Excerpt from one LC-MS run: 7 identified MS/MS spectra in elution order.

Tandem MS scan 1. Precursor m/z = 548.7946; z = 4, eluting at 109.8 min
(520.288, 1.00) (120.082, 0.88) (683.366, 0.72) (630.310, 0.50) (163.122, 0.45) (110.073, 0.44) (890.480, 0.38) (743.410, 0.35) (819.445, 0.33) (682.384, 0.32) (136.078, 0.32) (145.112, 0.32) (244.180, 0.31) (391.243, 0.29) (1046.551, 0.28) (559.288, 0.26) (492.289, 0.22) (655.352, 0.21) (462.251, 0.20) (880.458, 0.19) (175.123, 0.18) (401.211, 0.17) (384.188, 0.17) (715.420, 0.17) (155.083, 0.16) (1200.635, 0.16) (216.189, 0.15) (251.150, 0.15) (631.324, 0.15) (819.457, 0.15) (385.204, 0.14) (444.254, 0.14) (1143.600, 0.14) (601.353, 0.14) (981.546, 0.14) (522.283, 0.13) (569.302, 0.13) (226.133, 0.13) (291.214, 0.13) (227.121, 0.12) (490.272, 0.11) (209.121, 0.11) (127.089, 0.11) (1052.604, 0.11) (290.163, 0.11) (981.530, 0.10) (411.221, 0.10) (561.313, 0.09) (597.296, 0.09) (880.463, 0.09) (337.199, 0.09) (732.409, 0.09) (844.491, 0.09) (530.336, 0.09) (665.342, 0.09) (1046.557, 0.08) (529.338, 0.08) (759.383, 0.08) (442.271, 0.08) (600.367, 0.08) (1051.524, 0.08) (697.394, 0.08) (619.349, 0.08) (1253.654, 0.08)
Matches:
1. [iTRAQ4plex]-AVEDALHYPIPQNAQLIR [0.90]
Fragment assignments:
(520.288, 1.00)[?] (120.082, 0.88)[?] (683.366, 0.72)[?] (630.310, 0.50)[b5] (163.122, 0.45)[?] (110.073, 0.44)[immonium H] (890.480, 0.38)[?] (743.410, 0.35)[b6] (819.445, 0.33)[?] (682.384, 0.32)[?] (136.078, 0.32)[immonium Y] (145.112, 0.32)[?] (244.180, 0.31)[?] (391.243, 0.29)[?] (1046.551, 0.28)[?] (559.288, 0.26)[b4] (492.289, 0.22)[?] (655.352, 0.21)[?] (462.251, 0.20)[?] (880.458, 0.19)[?] (175.123, 0.18)[?] (401.211, 0.17)[?] (384.188, 0.17)[?] (715.420, 0.17)[?] (155.083, 0.16)[?] (1200.635, 0.16)[?] (216.189, 0.15)[?] (251.150, 0.15)[?] (631.324, 0.15)[?] (819.457, 0.15)[?] (385.204, 0.14)[?] (444.254, 0.14)[b3] (1143.600, 0.14)[?] (601.353, 0.14)[?] (981.546, 0.14)[?] (522.283, 0.13)[?] (569.302, 0.13)[?] (226.133, 0.13)[?] (291.214, 0.13)[?] (227.121, 0.12)[?] (490.272, 0.11)[?] (209.121, 0.11)[?] (127.089, 0.11)[?] (1052.604, 0.11)[y9] (290.163, 0.11)[?] (981.530, 0.10)[?] (411.221, 0.10)[?] (561.313, 0.09)[?] (597.296, 0.09)[?] (880.463, 0.09)[b7] (337.199, 0.09)[?] (732.409, 0.09)[?] (844.491, 0.09)[?] (530.336, 0.09)[?] (665.342, 0.09)[?] (1046.557, 0.08)[?] (529.338, 0.08)[y4] (759.383, 0.08)[?] (442.271, 0.08)[?] (600.367, 0.08)[y5] (1051.524, 0.08)[?] (697.394, 0.08)[y6-NH3] (619.349, 0.08)[?] (1253.654, 0.08)[b10]

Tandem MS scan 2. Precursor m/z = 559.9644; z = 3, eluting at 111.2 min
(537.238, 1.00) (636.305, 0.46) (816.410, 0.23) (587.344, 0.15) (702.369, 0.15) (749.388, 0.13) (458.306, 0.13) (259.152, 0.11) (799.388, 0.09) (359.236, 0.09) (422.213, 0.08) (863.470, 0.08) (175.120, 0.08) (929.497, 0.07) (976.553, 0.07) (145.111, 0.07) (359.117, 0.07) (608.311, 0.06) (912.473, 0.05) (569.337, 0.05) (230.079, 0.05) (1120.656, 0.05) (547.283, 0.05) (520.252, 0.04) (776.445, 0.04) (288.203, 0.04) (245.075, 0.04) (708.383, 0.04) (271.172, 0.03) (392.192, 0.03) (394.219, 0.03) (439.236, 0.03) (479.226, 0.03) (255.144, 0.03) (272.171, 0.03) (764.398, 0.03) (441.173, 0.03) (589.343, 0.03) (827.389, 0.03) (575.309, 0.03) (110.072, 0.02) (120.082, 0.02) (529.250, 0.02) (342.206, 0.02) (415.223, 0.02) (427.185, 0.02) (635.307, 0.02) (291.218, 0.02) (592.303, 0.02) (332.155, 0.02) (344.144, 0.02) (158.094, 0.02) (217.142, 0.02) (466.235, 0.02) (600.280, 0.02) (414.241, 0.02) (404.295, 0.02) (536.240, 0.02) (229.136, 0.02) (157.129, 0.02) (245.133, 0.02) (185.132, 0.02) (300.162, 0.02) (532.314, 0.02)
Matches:
1. [iTRAQ4plex]-NYDVLLNDEVALR [0.99]
Fragment assignments:
(537.238, 1.00)[b3] (636.305, 0.46)[b4] (816.410, 0.23)[y7] (587.344, 0.15)[y5] (702.369, 0.15)[y6] (749.388, 0.13)[b5] (458.306, 0.13)[y4] (259.152, 0.11)[b1] (799.388, 0.09)[y7-NH3] (359.236, 0.09)[y3] (422.213, 0.08)[b2] (863.470, 0.08)[?] (175.120, 0.08)[y1] (929.497, 0.07)[y8] (976.553, 0.07)[?] (145.111, 0.07)[?] (359.117, 0.07)[int. NDE] (608.311, 0.06)[a4] (912.473, 0.05)[y8-NH3] (569.337, 0.05)[y5-H2O] (230.079, 0.05)[?] (1120.656, 0.05)[?] (547.283, 0.05)[?] (520.252, 0.04)[?] (776.445, 0.04)[?] (288.203, 0.04)[y2] (245.075, 0.04)[int. DE] (708.383, 0.04)[?] (271.172, 0.03)[y2-NH3] (392.192, 0.03)[?] (394.219, 0.03)[a2] (439.236, 0.03)[?] (479.226, 0.03)[?] (255.144, 0.03)[?] (272.171, 0.03)[?] (764.398, 0.03)[?] (441.173, 0.03)[?] (589.343, 0.03)[?] (827.389, 0.03)[?] (575.309, 0.03)[?] (110.072, 0.02)[?] (120.082, 0.02)[?] (529.250, 0.02)[?] (342.206, 0.02)[y3-NH3] (415.223, 0.02)[?] (427.185, 0.02)[?] (635.307, 0.02)[?] (291.218, 0.02)[?] (592.303, 0.02)[?] (332.155, 0.02)[?] (344.144, 0.02)[int. DEV] (158.094, 0.02)[y1-NH3] (217.142, 0.02)[?] (466.235, 0.02)[?] (600.280, 0.02)[?] (414.241, 0.02)[?] (404.295, 0.02)[?] (536.240, 0.02)[?] (229.136, 0.02)[?] (157.129, 0.02)[?] (245.133, 0.02)[?] (185.132, 0.02)[?] (300.162, 0.02)[?] (532.314, 0.02)[?]

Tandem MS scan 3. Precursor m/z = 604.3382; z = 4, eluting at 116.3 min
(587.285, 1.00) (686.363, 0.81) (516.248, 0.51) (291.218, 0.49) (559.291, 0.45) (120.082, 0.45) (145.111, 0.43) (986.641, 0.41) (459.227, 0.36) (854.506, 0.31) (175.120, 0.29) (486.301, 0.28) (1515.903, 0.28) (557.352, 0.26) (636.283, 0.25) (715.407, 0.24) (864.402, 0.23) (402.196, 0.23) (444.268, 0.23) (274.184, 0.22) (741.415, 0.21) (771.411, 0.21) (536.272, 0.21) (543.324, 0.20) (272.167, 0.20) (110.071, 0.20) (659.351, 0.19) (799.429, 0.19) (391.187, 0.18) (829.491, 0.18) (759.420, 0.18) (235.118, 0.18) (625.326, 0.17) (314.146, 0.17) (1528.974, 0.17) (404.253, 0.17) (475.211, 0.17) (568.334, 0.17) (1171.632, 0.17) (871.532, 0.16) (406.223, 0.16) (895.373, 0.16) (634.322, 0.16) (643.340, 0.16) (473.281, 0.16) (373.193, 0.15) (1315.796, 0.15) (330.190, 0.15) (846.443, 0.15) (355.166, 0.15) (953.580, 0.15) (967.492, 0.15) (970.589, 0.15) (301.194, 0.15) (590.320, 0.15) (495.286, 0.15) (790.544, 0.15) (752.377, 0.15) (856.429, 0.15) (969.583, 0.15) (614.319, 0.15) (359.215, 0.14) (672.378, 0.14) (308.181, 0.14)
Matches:
1. [iTRAQ4plex]-QADGAVLVSSGDTVVLVTAVGRR [0.90]
Fragment assignments:
(587.285, 1.00)[b5] (686.363, 0.81)[b6] (516.248, 0.51)[b4] (291.218, 0.49)[?] (559.291, 0.45)[a5] (120.082, 0.45)[?] (145.111, 0.43)[?] (986.641, 0.41)[?] (459.227, 0.36)[b3] (854.506, 0.31)[y8-NH3] (175.120, 0.29)[y1] (486.301, 0.28)[?] (1515.903, 0.28)[?] (557.352, 0.26)[?] (636.283, 0.25)[?] (715.407, 0.24)[y14^2] (864.402, 0.23)[?] (402.196, 0.23)[?] (444.268, 0.23)[?] (274.184, 0.22)[?] (741.415, 0.21)[y7-NH3] (771.411, 0.21)[?] (536.272, 0.21)[?] (543.324, 0.20)[?] (272.167, 0.20)[?] (110.071, 0.20)[?] (659.351, 0.19)[?] (799.429, 0.19)[b7] (391.187, 0.18)[?] (829.491, 0.18)[?] (759.420, 0.18)[?] (235.118, 0.18)[?] (625.326, 0.17)[?] (314.146, 0.17)[?] (1528.974, 0.17)[?] (404.253, 0.17)[?] (475.211, 0.17)[?] (568.334, 0.17)[?] (1171.632, 0.17)[?] (871.532, 0.16)[y8] (406.223, 0.16)[?] (895.373, 0.16)[?] (634.322, 0.16)[?] (643.340, 0.16)[?] (473.281, 0.16)[?] (373.193, 0.15)[?] (1315.796, 0.15)[?] (330.190, 0.15)[?] (846.443, 0.15)[?] (355.166, 0.15)[?] (953.580, 0.15)[y9-NH3] (967.492, 0.15)[?] (970.589, 0.15)[y9] (301.194, 0.15)[?] (590.320, 0.15)[?] (495.286, 0.15)[?] (790.544, 0.15)[?] (752.377, 0.15)[?] (856.429, 0.15)[?] (969.583, 0.15)[?] (614.319, 0.15)[?] (359.215, 0.14)[?] (672.378, 0.14)[?] (308.181, 0.14)[?]

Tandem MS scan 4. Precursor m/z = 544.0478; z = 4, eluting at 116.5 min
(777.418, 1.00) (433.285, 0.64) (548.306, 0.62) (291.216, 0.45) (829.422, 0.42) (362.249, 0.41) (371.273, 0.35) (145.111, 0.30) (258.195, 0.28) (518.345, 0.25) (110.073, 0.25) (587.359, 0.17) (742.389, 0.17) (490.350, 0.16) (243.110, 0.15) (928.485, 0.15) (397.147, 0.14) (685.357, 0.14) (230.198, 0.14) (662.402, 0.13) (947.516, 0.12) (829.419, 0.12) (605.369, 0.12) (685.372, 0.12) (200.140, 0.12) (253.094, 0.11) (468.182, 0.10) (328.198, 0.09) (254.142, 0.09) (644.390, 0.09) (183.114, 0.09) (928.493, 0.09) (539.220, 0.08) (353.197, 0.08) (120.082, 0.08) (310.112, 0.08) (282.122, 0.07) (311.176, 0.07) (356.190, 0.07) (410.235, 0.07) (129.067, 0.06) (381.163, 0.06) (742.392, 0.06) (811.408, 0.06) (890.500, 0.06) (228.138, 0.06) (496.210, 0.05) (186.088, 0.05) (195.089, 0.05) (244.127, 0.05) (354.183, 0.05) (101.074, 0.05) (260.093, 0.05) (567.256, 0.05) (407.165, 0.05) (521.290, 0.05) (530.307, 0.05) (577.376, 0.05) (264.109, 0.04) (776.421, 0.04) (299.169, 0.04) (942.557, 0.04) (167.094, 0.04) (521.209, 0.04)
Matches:
1. [iTRAQ4plex]-ILFSGDLGANLVSGHDAAK[iTRAQ4plex] [0.99]
Fragment assignments:
(777.418, 1.00)[b6] (433.285, 0.64)[y3] (548.306, 0.62)[y4] (291.216, 0.45)[y1] (829.422, 0.42)[y7] (362.249, 0.41)[y2] (371.273, 0.35)[b2] (145.111, 0.30)[?] (258.195, 0.28)[b1] (518.345, 0.25)[b3] (110.073, 0.25)[immonium H] (587.359, 0.17)[b4-H2O] (742.389, 0.17)[?] (490.350, 0.16)[a3] (243.110, 0.15)[?] (928.485, 0.15)[?] (397.147, 0.14)[?] (685.357, 0.14)[?] (230.198, 0.14)[a1] (662.402, 0.13)[b5] (947.516, 0.12)[b8] (829.419, 0.12)[?] (605.369, 0.12)[b4] (685.372, 0.12)[y5] (200.140, 0.12)[?] (253.094, 0.11)[?] (468.182, 0.10)[?] (328.198, 0.09)[?] (254.142, 0.09)[?] (644.390, 0.09)[b5-H2O] (183.114, 0.09)[?] (928.493, 0.09)[y8] (539.220, 0.08)[?] (353.197, 0.08)[?] (120.082, 0.08)[immonium F] (310.112, 0.08)[int. GHD] (282.122, 0.07)[?] (311.176, 0.07)[?] (356.190, 0.07)[int. LGAN] (410.235, 0.07)[?] (129.067, 0.06)[?] (381.163, 0.06)[?] (742.392, 0.06)[y6] (811.408, 0.06)[y7-H2O] (890.500, 0.06)[b7] (228.138, 0.06)[?] (496.210, 0.05)[?] (186.088, 0.05)[?] (195.089, 0.05)[?] (244.127, 0.05)[int. VSG] (354.183, 0.05)[?] (101.074, 0.05)[?] (260.093, 0.05)[?] (567.256, 0.05)[?] (407.165, 0.05)[?] (521.290, 0.05)[y9^2] (530.307, 0.05)[y4-H2O] (577.376, 0.05)[a4] (264.109, 0.04)[?] (776.421, 0.04)[?] (299.169, 0.04)[int. ANL] (942.557, 0.04)[?] (167.094, 0.04)[?] (521.209, 0.04)[?]

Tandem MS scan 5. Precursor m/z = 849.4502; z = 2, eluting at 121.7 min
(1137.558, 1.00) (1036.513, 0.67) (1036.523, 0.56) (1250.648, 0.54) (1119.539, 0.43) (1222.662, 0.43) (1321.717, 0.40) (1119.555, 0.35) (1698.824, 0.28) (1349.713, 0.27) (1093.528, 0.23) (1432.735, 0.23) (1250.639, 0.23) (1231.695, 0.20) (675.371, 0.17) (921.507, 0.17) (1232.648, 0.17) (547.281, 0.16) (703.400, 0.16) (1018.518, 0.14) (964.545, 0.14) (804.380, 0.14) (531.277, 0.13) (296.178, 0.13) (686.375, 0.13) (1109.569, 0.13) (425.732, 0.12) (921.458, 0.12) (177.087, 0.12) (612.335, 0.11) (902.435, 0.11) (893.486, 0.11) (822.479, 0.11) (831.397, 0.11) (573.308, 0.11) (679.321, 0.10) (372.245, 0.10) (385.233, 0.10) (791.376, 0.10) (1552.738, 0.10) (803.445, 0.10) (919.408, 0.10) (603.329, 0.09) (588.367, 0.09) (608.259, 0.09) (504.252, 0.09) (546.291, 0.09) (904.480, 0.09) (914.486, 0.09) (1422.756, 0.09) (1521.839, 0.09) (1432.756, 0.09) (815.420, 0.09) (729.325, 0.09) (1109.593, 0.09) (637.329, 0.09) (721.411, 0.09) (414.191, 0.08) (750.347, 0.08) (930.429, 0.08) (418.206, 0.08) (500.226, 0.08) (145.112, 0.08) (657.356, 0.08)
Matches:
1. [iTRAQ4plex]-RAPFSFADTLVTASA [0.99]
Fragment assignments:
(1137.558, 1.00)[b9] (1036.513, 0.67)[?] (1036.523, 0.56)[b8] (1250.648, 0.54)[b10] (1119.539, 0.43)[?] (1222.662, 0.43)[a10] (1321.717, 0.40)[?] (1119.555, 0.35)[b9-H2O] (1698.824, 0.28)[?] (1349.713, 0.27)[b11] (1093.528, 0.23)[?] (1432.735, 0.23)[?] (1250.639, 0.23)[?] (1231.695, 0.20)[?] (675.371, 0.17)[b11^2] (921.507, 0.17)[b7] (1232.648, 0.17)[b10-H2O] (547.281, 0.16)[?] (703.400, 0.16)[b5] (1018.518, 0.14)[b8-H2O] (964.545, 0.14)[?] (804.380, 0.14)[?] (531.277, 0.13)[?] (296.178, 0.13)[?] (686.375, 0.13)[b5-NH3] (1109.569, 0.13)[?] (425.732, 0.12)[?] (921.458, 0.12)[?] (177.087, 0.12)[y2] (612.335, 0.11)[?] (902.435, 0.11)[?] (893.486, 0.11)[?] (822.479, 0.11)[?] (831.397, 0.11)[?] (573.308, 0.11)[?] (679.321, 0.10)[?] (372.245, 0.10)[b2] (385.233, 0.10)[?] (791.376, 0.10)[?] (1552.738, 0.10)[?] (803.445, 0.10)[?] (919.408, 0.10)[?] (603.329, 0.09)[?] (588.367, 0.09)[?] (608.259, 0.09)[?] (504.252, 0.09)[?] (546.291, 0.09)[?] (904.480, 0.09)[b7-NH3] (914.486, 0.09)[?] (1422.756, 0.09)[?] (1521.839, 0.09)[b13] (1432.756, 0.09)[b12-H2O] (815.420, 0.09)[?] (729.325, 0.09)[?] (1109.593, 0.09)[?] (637.329, 0.09)[?] (721.411, 0.09)[?] (414.191, 0.08)[?] (750.347, 0.08)[?] (930.429, 0.08)[?] (418.206, 0.08)[?] (500.226, 0.08)[?] (145.112, 0.08)[?] (657.356, 0.08)[?]

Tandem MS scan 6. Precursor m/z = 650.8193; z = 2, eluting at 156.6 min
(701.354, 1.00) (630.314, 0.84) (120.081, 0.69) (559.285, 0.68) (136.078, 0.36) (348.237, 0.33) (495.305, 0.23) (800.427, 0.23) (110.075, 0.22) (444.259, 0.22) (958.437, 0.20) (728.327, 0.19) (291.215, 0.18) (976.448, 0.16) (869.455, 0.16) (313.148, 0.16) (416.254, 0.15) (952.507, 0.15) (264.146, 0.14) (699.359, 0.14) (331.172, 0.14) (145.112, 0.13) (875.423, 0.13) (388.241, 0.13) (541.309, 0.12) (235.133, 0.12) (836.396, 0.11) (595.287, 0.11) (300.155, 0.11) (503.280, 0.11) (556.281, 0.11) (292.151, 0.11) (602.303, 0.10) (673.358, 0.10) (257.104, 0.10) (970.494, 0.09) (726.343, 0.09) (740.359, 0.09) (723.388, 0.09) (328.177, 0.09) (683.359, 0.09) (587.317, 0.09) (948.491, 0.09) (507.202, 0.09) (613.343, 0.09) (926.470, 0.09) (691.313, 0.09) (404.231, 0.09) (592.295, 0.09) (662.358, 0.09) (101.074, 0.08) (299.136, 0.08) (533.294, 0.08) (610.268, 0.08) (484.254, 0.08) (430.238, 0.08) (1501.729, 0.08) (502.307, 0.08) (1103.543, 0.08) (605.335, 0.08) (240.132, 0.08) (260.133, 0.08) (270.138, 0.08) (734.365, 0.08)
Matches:
1. [iTRAQ4plex]-DALDAAVSTFF [0.99]
Fragment assignments:
(701.354, 1.00)[b6] (630.314, 0.84)[b5] (120.081, 0.69)[immonium F] (559.285, 0.68)[b4] (136.078, 0.36)[?] (348.237, 0.33)[?] (495.305, 0.23)[?] (800.427, 0.23)[b7] (110.075, 0.22)[?] (444.259, 0.22)[b3] (958.437, 0.20)[?] (728.327, 0.19)[?] (291.215, 0.18)[?] (976.448, 0.16)[?] (869.455, 0.16)[b8-H2O] (313.148, 0.16)[?] (416.254, 0.15)[?] (952.507, 0.15)[?] (264.146, 0.14)[?] (699.359, 0.14)[?] (331.172, 0.14)[b2] (145.112, 0.13)[?] (875.423, 0.13)[?] (388.241, 0.13)[?] (541.309, 0.12)[?] (235.133, 0.12)[?] (836.396, 0.11)[?] (595.287, 0.11)[?] (300.155, 0.11)[int. ALD] (503.280, 0.11)[?] (556.281, 0.11)[?] (292.151, 0.11)[?] (602.303, 0.10)[?] (673.358, 0.10)[a6] (257.104, 0.10)[?] (970.494, 0.09)[y9] (726.343, 0.09)[?] (740.359, 0.09)[?] (723.388, 0.09)[?] (328.177, 0.09)[?] (683.359, 0.09)[b6-H2O] (587.317, 0.09)[?] (948.491, 0.09)[?] (507.202, 0.09)[?] (613.343, 0.09)[?] (926.470, 0.09)[?] (691.313, 0.09)[?] (404.231, 0.09)[?] (592.295, 0.09)[?] (662.358, 0.09)[?] (101.074, 0.08)[?] (299.136, 0.08)[?] (533.294, 0.08)[?] (610.268, 0.08)[?] (484.254, 0.08)[?] (430.238, 0.08)[?] (1501.729, 0.08)[?] (502.307, 0.08)[?] (1103.543, 0.08)[?] (605.335, 0.08)[?] (240.132, 0.08)[?] (260.133, 0.08)[b1] (270.138, 0.08)[?] (734.365, 0.08)[?]

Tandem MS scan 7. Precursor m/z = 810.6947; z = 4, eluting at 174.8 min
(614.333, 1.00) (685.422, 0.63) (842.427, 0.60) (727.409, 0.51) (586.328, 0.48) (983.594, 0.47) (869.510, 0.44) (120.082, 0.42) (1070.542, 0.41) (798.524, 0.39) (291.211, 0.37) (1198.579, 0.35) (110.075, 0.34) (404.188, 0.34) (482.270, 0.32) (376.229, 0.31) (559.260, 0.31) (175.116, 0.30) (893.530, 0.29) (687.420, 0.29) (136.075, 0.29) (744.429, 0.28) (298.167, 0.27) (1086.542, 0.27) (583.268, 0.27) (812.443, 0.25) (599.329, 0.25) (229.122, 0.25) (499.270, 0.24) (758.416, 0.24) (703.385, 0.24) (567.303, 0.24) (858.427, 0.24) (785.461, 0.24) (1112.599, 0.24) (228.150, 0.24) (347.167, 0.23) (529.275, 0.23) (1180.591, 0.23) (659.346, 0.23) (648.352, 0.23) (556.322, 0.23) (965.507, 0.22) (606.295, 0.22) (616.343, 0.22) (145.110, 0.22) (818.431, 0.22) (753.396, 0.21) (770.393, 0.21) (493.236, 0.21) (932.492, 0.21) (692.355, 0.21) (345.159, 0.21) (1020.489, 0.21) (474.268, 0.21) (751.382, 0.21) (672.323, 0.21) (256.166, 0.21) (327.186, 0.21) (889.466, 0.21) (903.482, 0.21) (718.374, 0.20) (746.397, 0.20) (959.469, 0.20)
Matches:
1. [iTRAQ4plex]-SDGPLLDLDQLPLRGAHNAENALAAALLAR [0.90]
Fragment assignments:
(614.333, 1.00)[b5] (685.422, 0.63)[y7] (842.427, 0.60)[b7] (727.409, 0.51)[b6] (586.328, 0.48)[a5] (983.594, 0.47)[y10] (869.510, 0.44)[?] (120.082, 0.42)[?] (1070.542, 0.41)[b9] (798.524, 0.39)[y8] (291.211, 0.37)[?] (1198.579, 0.35)[b10] (110.075, 0.34)[?] (404.188, 0.34)[b3] (482.270, 0.32)[?] (376.229, 0.31)[?] (559.260, 0.31)[?] (175.116, 0.30)[y1] (893.530, 0.29)[?] (687.420, 0.29)[?] (136.075, 0.29)[?] (744.429, 0.28)[?] (298.167, 0.27)[?] (1086.542, 0.27)[?] (583.268, 0.27)[?] (812.443, 0.25)[?] (599.329, 0.25)[?] (229.122, 0.25)[?] (499.270, 0.24)[?] (758.416, 0.24)[?] (703.385, 0.24)[?] (567.303, 0.24)[?] (858.427, 0.24)[?] (785.461, 0.24)[?] (1112.599, 0.24)[?] (228.150, 0.24)[y4-NH3^2] (347.167, 0.23)[b2] (529.275, 0.23)[?] (1180.591, 0.23)[b10-H2O] (659.346, 0.23)[?] (648.352, 0.23)[b17^3] (556.322, 0.23)[?] (965.507, 0.22)[?] (606.295, 0.22)[?] (616.343, 0.22)[?] (145.110, 0.22)[whole tag] (818.431, 0.22)[?] (753.396, 0.21)[y15^2] (770.393, 0.21)[?] (493.236, 0.21)[?] (932.492, 0.21)[?] (692.355, 0.21)[?] (345.159, 0.21)[?] (1020.489, 0.21)[?] (474.268, 0.21)[?] (751.382, 0.21)[?] (672.323, 0.21)[?] (256.166, 0.21)[int. ALA] (327.186, 0.21)[?] (889.466, 0.21)[?] (903.482, 0.21)[b16^2] (718.374, 0.20)[?] (746.397, 0.20)[?] (959.469, 0.20)[?]

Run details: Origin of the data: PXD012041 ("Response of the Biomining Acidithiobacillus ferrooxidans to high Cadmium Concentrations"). The sample analysed here came from Acidithiobacillus ferrooxidans ATCC 53993. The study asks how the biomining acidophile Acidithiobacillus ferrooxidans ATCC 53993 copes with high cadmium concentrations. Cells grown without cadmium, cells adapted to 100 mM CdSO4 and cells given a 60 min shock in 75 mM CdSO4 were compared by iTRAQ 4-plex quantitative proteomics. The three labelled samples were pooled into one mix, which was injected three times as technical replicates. Conditions of this sample: strain: ATCC 53993; material: cells; itraq mix: control (114), adapted to 100 mM CdSO4 (115), 60 min shock in 75 mM CdSO4 (116). The peptides come from proteins digested with trypsin. Spectra from TripleTOF 5600.